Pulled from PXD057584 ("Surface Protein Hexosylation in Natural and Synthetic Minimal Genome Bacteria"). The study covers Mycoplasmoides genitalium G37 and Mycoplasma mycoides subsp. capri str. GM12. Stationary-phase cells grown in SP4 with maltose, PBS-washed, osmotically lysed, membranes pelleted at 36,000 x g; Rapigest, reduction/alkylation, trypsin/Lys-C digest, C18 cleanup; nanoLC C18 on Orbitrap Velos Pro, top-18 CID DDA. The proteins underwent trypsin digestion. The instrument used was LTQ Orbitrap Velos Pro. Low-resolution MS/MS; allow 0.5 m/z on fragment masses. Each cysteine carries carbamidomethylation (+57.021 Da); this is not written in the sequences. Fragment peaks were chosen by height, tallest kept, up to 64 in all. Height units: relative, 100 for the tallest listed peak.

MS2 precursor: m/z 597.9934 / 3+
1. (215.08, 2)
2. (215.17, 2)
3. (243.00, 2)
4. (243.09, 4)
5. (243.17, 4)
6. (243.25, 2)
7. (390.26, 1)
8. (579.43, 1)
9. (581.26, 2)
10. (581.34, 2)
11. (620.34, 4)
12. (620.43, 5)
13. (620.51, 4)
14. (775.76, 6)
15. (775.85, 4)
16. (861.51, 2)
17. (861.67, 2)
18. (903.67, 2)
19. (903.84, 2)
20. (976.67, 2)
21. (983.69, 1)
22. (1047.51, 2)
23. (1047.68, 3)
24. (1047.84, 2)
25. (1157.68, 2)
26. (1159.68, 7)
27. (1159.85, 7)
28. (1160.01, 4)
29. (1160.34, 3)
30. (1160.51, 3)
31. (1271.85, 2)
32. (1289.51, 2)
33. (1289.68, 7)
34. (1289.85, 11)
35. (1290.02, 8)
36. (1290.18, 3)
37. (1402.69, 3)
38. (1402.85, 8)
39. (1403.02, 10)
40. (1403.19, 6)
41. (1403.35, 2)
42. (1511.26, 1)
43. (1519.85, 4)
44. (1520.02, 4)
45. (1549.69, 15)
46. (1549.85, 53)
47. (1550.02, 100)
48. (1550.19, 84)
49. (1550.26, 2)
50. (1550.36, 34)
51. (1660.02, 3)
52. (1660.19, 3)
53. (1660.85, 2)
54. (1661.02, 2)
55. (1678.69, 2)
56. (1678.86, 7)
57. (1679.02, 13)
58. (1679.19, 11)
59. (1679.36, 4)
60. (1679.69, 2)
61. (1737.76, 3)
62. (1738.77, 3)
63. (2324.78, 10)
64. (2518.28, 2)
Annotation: 215.08: a2, 243.09: b2, 390.26: b3, 620.43: y5, 775.76: y13(2+), 861.51: y7, 976.67: y8, 1047.68: y9, 1289.85: y11, 1403.02: y12, 1550.02: y13, 1679.02: y14
Top candidate: IEFLEIADLKPGQYR
Chance of being right: 99%
Other candidates: none
Elemental formula: C83H130N20O24
Calculated monoisotopic mass: 1790.9567 Da
Precursor error: +0.9 ppm
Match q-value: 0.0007
Source protein: Ribosomal large subunit pseudouridine synthase B (rluB, A0AAE2EHD2)
Precursor neutral mass: 1790.958 Da